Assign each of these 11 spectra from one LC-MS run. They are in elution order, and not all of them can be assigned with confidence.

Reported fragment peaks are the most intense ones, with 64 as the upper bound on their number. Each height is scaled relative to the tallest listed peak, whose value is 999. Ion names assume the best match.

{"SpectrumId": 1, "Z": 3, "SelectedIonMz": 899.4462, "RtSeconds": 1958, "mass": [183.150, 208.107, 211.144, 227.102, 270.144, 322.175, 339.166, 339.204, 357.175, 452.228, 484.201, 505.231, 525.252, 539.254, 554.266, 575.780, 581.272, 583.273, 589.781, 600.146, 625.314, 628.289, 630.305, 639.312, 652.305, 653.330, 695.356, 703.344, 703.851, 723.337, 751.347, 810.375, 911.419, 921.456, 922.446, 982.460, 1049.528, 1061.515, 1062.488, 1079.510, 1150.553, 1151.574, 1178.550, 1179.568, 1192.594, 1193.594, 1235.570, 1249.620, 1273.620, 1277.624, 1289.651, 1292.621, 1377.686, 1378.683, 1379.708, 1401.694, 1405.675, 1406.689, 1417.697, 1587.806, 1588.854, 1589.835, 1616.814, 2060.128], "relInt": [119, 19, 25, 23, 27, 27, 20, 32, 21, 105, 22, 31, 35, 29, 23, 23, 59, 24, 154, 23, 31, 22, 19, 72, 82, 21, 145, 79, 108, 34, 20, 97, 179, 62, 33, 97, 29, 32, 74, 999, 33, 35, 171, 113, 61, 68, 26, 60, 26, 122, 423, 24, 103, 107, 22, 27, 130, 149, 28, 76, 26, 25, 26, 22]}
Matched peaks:
452.228: y3 +YNR
581.272: y4 +E
652.305: y5 +A
723.337: y6 +A
810.375: y7 +S
911.419: y8 +T
982.460: y9 +A
1079.510: y10 +P
1192.594: y11 +L
1289.651: y12 +P
1417.697: y13 +Q
539.254: b6
695.356: b7 +R
921.456: b9 +PE
1049.528: b10 +Q
525.252: b10++
1178.550: b11 +E
589.781: b11++
1277.624: b12 +V
639.312: b12++
1405.675: b13 +Q
703.344: b13++
1061.515: y10-H2O
1062.488: y10-NH3
630.305: b12-H2O++
1150.553: a11
1249.620: a12
1377.686: a13
183.150: internal PL-CO
211.144: internal PL
227.102: internal PE
270.144: internal PAT
339.166: internal QEV-H2O
339.204: internal QPL
357.175: internal QEV
484.201: internal PEQE
583.273: internal PEQEV
703.851: b13++ 13C
1193.594: y11 13C
1378.683: a13 13C
1406.689: b13 13C
Candidate: GISGSHRPEQEVQPLPATSAAEYNR via the M+2 peak (near certain)
Modified residues: none

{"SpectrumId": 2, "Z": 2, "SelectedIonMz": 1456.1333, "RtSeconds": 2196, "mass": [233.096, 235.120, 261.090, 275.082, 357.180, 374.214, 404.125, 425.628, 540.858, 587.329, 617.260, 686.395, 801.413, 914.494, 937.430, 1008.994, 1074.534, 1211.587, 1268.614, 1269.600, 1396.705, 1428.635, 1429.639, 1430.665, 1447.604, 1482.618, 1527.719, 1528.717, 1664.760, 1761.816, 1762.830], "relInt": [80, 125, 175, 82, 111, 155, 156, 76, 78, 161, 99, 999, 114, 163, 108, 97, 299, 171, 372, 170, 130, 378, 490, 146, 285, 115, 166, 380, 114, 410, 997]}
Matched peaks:
374.214: y3 +QAR
587.329: y5 +NV
686.395: y6 +V
801.413: y7 +D
914.494: y8 +L
1074.534: y9 +C[Carbamidomethyl]
1211.587: y10 +H
1268.614: y11 +G
1428.635: y12 +C[Carbamidomethyl]
1527.719: y13 +V
1664.760: y14 +H
1761.816: y15 +P
261.090: b2 +EM
617.260: b5 +IEN
233.096: a2
235.120: internal PH
275.082: internal NC[Carbamidomethyl]
404.125: internal ENC[Carbamidomethyl]
1429.639: y12 13C
1528.717: y13 13C
1762.830: y15 13C
Candidate: EMIENC[Carbamidomethyl]ENQPHVC[Carbamidomethyl]GHC[Carbamidomethyl]LDVNVQAR via the M+2 peak (very likely); EMIENC[Carbamidomethyl]EN[Deamidated]QPHVC[Carbamidomethyl]GHC[Carbamidomethyl]LDVNVQAR via the M+1 peak (long shot)
A deamidated peptide is hard to tell from a heavier isotope of the unmodified one.
Modified residues: carbamidomethylation on C6, carbamidomethylation on C13 and carbamidomethylation on C16

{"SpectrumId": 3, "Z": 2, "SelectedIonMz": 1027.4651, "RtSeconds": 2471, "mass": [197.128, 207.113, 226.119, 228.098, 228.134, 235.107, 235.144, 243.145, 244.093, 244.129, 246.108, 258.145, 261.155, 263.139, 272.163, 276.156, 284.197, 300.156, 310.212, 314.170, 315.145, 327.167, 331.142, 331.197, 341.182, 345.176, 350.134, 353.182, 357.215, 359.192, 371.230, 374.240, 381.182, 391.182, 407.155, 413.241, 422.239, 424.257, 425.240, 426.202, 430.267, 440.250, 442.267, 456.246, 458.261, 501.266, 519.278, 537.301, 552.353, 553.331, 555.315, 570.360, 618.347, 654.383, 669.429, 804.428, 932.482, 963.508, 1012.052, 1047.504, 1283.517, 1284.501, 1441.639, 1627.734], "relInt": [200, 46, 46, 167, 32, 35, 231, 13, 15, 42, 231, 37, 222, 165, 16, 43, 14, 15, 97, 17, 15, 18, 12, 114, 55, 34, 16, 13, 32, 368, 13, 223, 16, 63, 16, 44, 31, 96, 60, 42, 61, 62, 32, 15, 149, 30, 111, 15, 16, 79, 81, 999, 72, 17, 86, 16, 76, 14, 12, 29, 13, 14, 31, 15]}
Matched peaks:
276.156: y2 +EK
391.182: y3 +D
519.278: y4 +K
618.347: y5 +V
804.428: y6 +W
932.482: y8 +GA
1047.504: y9 +D
1627.734: y15
263.139: b2 +YV
426.202: b3 +Y
258.145: y2-H2O
501.266: y4-H2O
235.144: a2
Candidate: YVYADGSSYDGAWVKDEK via the M+1 peak (near certain)
Modified residues: none

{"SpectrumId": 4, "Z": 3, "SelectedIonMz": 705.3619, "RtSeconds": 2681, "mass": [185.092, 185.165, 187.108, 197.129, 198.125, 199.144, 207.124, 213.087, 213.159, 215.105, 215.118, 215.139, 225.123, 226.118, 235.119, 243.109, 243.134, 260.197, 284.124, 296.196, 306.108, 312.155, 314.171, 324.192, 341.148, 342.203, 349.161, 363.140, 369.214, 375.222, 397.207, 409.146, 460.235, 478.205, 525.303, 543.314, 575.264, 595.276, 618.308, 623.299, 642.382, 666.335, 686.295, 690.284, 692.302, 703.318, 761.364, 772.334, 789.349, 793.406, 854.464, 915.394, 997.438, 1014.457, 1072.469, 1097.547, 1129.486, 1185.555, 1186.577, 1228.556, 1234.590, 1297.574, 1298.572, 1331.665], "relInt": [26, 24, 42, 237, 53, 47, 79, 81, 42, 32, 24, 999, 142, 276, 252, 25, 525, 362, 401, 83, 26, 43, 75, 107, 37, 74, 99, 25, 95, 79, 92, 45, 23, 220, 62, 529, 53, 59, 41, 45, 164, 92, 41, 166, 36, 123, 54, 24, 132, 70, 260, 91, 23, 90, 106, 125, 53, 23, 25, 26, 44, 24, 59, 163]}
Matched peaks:
260.197: y2 +LK
375.222: y3 +D
543.314: y5 +PA
642.382: y6 +V
854.464: y8 +PD
1097.547: y10 +NE
1234.590: y11 +H
1331.665: y12 +P
666.335: y12++
243.134: b2 +EL
342.203: b3 +V
215.118: y4-NH3++
525.303: y5-H2O
225.123: b2-H2O
324.192: b3-H2O
215.139: a2
185.092: internal DP-CO
185.165: internal LV-CO
187.108: internal VD-CO
197.129: internal VP
198.125: internal PQ-CO
199.144: internal VV
207.124: internal PH-CO
213.087: internal DP
213.159: internal LV
215.105: internal VD
226.118: internal PQ
235.119: internal PH
284.124: internal PAD
312.155: internal VDP
314.171: internal VVD
341.148: internal DPQ
349.161: internal PHN
397.207: internal PADL
478.205: internal PHNE
595.276: internal PDVPAD
690.284: internal PHNEPD
703.318: internal PQPHNE
Candidate: ELVVDPQPHNEPDVPADLK via the M+2 peak (near certain)
Modified residues: none

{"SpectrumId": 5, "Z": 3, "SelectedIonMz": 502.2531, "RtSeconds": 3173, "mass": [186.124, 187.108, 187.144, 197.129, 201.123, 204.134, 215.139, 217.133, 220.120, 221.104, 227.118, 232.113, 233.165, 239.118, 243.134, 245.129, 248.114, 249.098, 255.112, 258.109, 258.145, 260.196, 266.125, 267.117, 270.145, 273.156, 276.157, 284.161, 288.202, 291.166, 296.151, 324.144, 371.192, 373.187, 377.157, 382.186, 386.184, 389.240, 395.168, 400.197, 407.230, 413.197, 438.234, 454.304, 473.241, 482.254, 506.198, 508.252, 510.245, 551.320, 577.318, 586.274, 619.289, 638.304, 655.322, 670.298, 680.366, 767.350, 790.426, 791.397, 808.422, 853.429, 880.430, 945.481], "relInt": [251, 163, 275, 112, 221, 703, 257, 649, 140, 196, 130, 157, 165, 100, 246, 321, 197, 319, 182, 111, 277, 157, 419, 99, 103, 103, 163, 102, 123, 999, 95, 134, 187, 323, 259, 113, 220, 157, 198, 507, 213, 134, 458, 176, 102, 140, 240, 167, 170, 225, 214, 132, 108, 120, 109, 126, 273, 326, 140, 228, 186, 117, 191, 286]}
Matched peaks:
204.134: y2 +GK
291.166: y3 +S
438.234: y4 +F
551.320: y5 +L
680.366: y6 +E
808.422: y7 +Q
945.481: y8 +H
473.241: y8++
186.124: y2-H2O
187.108: y2-NH3
273.156: y3-H2O
791.397: y7-NH3
413.197: b3-H2O
371.192: internal QEL
373.187: internal PFQ
377.157: internal HQE-H2O
395.168: internal HQE
508.252: internal HQEL
510.245: internal PFQH
638.304: internal PFQHQ
767.350: internal PFQHQE
Candidate: WPFQHQELFSGK via the M+1 peak (near certain)
Modified residues: none

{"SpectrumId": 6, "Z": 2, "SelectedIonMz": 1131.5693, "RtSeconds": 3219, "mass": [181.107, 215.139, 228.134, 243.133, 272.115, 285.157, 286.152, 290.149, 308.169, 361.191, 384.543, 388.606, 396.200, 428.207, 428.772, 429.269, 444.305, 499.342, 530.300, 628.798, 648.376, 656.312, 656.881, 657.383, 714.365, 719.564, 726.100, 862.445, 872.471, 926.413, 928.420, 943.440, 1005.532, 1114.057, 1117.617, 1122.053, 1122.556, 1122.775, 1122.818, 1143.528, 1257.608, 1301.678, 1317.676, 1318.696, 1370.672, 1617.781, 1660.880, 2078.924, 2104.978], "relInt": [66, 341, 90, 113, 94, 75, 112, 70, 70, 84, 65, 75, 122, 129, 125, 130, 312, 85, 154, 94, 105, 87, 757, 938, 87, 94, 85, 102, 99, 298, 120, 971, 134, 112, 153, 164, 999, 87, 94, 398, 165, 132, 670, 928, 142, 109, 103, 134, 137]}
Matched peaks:
530.300: y4
862.445: y7 +FAN
1117.617: y10 +IAA
1317.676: y12 +AE
714.365: b6
943.440: b8 +ND
1143.528: b10 +AE
628.798: b11++ +I
286.152: y2-NH3
926.413: b8-NH3
1122.053: parent-NH3++
290.149: internal AAF
1122.556: parent-NH3++ 13C
Candidate: RC[Carbamidomethyl]GVQLNDAEIAAFANVQQR via the M+2 peak (very likely)
Modified residues: carbamidomethylation on C2

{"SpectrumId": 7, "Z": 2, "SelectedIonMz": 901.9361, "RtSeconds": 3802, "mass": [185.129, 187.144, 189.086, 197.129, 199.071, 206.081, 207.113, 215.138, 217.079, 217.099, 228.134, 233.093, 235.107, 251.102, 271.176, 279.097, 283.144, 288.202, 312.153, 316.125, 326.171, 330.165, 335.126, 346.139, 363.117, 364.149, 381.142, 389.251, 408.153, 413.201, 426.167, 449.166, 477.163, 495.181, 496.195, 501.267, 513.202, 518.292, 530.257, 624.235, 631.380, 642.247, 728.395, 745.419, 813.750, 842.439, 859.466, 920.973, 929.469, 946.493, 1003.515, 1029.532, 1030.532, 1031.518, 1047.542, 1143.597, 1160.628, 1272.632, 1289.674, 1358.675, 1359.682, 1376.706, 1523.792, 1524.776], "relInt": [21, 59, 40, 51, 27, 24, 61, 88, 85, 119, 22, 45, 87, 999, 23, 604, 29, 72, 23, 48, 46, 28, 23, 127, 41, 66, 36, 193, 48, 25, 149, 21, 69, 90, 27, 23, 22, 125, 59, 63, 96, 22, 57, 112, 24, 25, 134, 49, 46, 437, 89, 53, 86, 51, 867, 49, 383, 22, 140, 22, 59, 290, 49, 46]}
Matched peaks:
288.202: y2 +IR
389.251: y3 +T
518.292: y4 +E
631.380: y5 +L
745.419: y6 +N
859.466: y7 +N
946.493: y8 +S
1047.542: y9 +T
1160.628: y10 +I
1289.674: y11 +E
1376.706: y12 +S
1523.792: y13 +F
279.097: b2 +DY
426.167: b3 +F
513.202: b4 +S
642.247: b5 +E
271.176: y2-NH3
501.267: y4-NH3
728.395: y6-NH3
842.439: y7-NH3
929.469: y8-NH3
1029.532: y9-H2O
1030.532: y9-NH3
1143.597: y10-NH3
1272.632: y11-NH3
1358.675: y12-H2O
1359.682: y12-NH3
408.153: b3-H2O
495.181: b4-H2O
624.235: b5-H2O
251.102: a2
187.144: internal IT-CO
189.086: internal TS
197.129: internal IT-H2O
207.113: internal FS-CO
215.138: internal IT
217.099: internal FS-H2O
228.134: internal NL
235.107: internal FS
312.153: internal SEI-H2O
316.125: internal SNN
330.165: internal SEI
346.139: internal FSE-H2O
364.149: internal FSE
Candidate: DYFSEITSNNLETIR via the M+1 peak (near certain)
Modified residues: none

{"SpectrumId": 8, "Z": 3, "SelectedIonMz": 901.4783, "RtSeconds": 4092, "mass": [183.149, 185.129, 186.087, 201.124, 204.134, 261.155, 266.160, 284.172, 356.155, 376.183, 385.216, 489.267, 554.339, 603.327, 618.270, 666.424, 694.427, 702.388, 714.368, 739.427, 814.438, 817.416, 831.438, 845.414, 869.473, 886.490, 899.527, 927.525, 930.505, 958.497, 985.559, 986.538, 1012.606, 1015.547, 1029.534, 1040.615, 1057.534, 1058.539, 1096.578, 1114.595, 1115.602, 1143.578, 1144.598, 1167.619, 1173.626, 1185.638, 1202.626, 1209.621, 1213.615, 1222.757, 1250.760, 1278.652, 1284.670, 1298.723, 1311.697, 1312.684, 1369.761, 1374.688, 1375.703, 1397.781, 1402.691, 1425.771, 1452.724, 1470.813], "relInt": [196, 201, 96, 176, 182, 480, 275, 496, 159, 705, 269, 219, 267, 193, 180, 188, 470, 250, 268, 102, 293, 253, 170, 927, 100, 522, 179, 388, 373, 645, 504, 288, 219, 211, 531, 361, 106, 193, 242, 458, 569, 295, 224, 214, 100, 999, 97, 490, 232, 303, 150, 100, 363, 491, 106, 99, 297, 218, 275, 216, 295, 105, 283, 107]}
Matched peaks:
284.172: y2 +HK
739.427: y6
886.490: y7 +F
985.559: y8 +V
1114.595: y9 +E
1185.638: y10 +A
1298.723: y11 +I
1369.761: y12 +A
1470.813: y13 +T
554.339: b5
714.368: b6 +C[Carbamidomethyl]
845.414: b7 +M
958.497: b8 +I
1029.534: b9 +A
1143.578: b10 +N
1402.691: b13 +STA
266.160: y2-H2O
1167.619: y10-H2O
817.416: a7
930.505: a8
185.129: internal IA
186.087: internal AN
1115.602: y9 13C
Candidate: VQRAVC[Carbamidomethyl]MIANSTAIAEVFARIDHK via the M+2 peak (near certain)
Modified residues: carbamidomethylation on C6

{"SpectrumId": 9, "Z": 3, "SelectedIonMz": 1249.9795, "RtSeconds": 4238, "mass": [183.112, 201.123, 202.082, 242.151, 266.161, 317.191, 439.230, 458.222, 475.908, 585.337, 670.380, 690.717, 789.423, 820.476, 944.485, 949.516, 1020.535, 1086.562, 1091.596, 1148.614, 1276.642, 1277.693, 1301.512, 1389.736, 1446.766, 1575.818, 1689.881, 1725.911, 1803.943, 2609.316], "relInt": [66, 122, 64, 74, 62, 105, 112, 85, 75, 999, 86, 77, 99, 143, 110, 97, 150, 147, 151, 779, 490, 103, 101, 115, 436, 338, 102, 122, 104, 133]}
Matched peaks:
317.191: y3 +AAR
820.476: y7
949.516: y8 +E
1020.535: y9 +A
1091.596: y10 +A
1148.614: y11 +G
1276.642: y12 +Q
1389.736: y13 +L
1446.766: y14 +G
1575.818: y15 +E
1803.943: y17 +DI
201.123: b2 +LS
458.222: b4 +EQ
670.380: b6 +VL
944.485: b8 +HH
1086.562: b19++
183.112: b2-H2O
789.423: b7-H2O
242.151: internal LQ
266.161: internal HK
Candidate: LSEQVLHHKDEQDSLALDIEGLQGAAEVYQLAAR via the M+1 peak (very likely)
Modified residues: none

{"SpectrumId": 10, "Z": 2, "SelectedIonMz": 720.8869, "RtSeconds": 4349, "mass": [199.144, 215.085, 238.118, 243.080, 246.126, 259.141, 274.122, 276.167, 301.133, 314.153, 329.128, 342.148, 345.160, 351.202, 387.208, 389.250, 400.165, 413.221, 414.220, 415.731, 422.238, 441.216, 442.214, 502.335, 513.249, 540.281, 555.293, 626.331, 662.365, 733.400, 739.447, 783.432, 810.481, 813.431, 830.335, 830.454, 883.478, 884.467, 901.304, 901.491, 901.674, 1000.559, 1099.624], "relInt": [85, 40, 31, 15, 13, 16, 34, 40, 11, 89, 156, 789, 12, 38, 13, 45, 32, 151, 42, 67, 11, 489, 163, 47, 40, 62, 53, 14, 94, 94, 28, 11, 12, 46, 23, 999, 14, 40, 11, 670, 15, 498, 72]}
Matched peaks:
276.167: y2 +TR
389.250: y3 +I
502.335: y4 +I
662.365: y5 +C[Carbamidomethyl]
733.400: y6 +A
830.454: y7 +P
415.731: y7++
901.491: y8 +A
1000.559: y9 +V
1099.624: y10 +V
243.080: b2 +C[Pyro-carbamidomethyl]V
342.148: b3 +V
441.216: b4 +V
540.281: b5 +V
259.141: y2-NH3
813.431: y7-NH3
883.478: y8-H2O
884.467: y8-NH3
215.085: a2
314.153: a3
413.221: a4
199.144: internal VV
246.126: internal C[Carbamidomethyl]I-CO
274.122: internal C[Carbamidomethyl]I
329.128: internal PAC[Carbamidomethyl]
345.160: internal AC[Carbamidomethyl]I
387.208: internal C[Carbamidomethyl]II
400.165: internal APAC[Carbamidomethyl]
442.214: internal PAC[Carbamidomethyl]I
555.293: internal PAC[Carbamidomethyl]II
Candidate: C[Pyro-carbamidomethyl]VVVVAPAC[Carbamidomethyl]IITR (likely)

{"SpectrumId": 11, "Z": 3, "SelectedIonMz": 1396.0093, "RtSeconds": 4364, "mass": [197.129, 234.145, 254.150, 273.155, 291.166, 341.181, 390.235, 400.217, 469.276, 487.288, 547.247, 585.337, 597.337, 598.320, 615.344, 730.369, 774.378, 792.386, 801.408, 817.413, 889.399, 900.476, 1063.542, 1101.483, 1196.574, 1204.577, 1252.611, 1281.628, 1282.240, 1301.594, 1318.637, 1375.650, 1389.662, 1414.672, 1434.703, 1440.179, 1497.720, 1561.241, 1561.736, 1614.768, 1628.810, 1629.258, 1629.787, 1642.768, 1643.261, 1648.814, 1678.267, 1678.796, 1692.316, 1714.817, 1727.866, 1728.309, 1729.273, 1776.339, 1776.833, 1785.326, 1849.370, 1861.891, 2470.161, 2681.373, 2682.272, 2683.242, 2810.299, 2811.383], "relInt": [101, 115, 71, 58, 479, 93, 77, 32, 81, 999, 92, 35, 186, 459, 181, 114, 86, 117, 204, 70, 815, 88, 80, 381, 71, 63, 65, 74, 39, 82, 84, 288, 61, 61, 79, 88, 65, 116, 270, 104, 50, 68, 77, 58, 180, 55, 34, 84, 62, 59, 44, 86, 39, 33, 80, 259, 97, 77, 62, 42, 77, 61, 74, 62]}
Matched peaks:
234.145: y2 +SK
291.166: y3 +G
390.235: y4 +V
487.288: y5 +P
615.344: y6 +Q
730.369: y7 +D
801.408: y8 +A
900.476: y9 +V
1063.542: y10 +Y
1434.703: y13 +ELE
774.378: b8
889.399: b9 +D
1101.483: b11 +PD
1301.594: b13 +TV
1414.672: b14 +L
1628.810: b16 +TL
1252.611: b23++
1375.650: b25++ +MD
1440.179: b26++ +E
1561.241: b28++ +LE
1642.768: b29++ +Y
1692.316: b30++ +V
1785.326: b32++ +AD
1849.370: b33++ +Q
273.155: y3-H2O
469.276: y5-H2O
597.337: y6-H2O
598.320: y6-NH3
1776.833: y16-NH3
1497.720: b15-H2O
1776.339: b32-H2O++
1389.662: parent-NH3+++
197.129: internal PV
254.150: internal PVG
341.181: internal PVGS
1561.736: b28++ 13C
1643.261: b29++ 13C
Candidate: GGLDSTSRDPDTVLTLGEQYREIMDELEYVADQPVGSK via the M+2 peak (very likely)
Modified residues: none

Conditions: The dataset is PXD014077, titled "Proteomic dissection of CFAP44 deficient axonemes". Sampled organism(s): Leishmania mexicana MHOM/GT/2001/U1103. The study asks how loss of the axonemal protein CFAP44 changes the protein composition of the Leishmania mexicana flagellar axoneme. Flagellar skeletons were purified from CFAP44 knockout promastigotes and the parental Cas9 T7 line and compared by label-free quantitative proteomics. Promastigotes extracted with 1% octylglucoside, then 1M NaCl; flagellar skeletons purified by sucrose gradient centrifugation; FASP tryptic digestion; LC-MS/MS on Q Exactive; label-free quantitation (SINQ). Sample conditions: strain: MHOM/GT/2001/U1103 Cas9 T7; material: flagellar skeletons (axonemes) of promastigotes; genotype: parental (Cas9 T7); extract: detergent- and salt-insoluble flagellar skeleton fraction. enzyme=trypsin. Spectra from Q Exactive, fragmentation method HCD.